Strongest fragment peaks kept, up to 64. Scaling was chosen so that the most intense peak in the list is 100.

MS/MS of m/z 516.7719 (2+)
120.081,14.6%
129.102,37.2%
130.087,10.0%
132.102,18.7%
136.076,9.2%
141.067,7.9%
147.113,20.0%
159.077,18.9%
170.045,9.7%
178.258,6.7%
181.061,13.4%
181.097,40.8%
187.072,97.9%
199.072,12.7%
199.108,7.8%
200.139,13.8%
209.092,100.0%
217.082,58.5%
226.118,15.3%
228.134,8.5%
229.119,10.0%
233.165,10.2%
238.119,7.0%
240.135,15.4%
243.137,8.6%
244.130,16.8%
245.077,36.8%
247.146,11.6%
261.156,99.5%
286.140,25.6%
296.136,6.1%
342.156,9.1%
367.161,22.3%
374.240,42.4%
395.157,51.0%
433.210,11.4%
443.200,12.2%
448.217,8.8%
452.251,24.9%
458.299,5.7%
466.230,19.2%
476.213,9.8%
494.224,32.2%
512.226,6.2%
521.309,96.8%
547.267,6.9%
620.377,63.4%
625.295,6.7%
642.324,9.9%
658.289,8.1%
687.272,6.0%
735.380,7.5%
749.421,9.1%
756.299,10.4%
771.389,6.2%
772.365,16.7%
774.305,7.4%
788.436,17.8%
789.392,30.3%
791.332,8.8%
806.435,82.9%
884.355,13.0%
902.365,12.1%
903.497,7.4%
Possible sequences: {"EPGEVFINK": "99%"}
Modified residues: none; Calculated mass: 1031.5288 Da; Mass error: +0.5 ppm; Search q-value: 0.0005; Species: Homo sapiens; Observed mass: 1031.529 Da; Order not fixed by the main ion series: none
Fragment ions:
mz,ion
147.113,y1+
261.156,y2+
374.240,y3+
521.309,y4+
620.377,y5+
749.421,y6+
806.435,y7+
903.497,y8+
452.251,y8++
129.102,y1-H2O+
130.087,y1-NH3+
244.130,y2-NH3+
788.436,y7-H2O+
209.092,b2-H2O+
395.157,b4-H2O+
494.224,b5-H2O+
199.108,a2+
159.077,internal GE-CO
187.072,internal GE
200.139,internal IN-CO
228.134,internal IN
229.119,internal EV
247.146,internal VF
286.140,internal GEV
433.210,internal GEVF
120.081,imm. F

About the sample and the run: The biological material was derived from Homo sapiens. Recorded for this sample: clinical group: acute myeloid leukemia; extract: HLA-bound peptides (immunoprecipitation). Protease: none. Fragmentation used: HCD.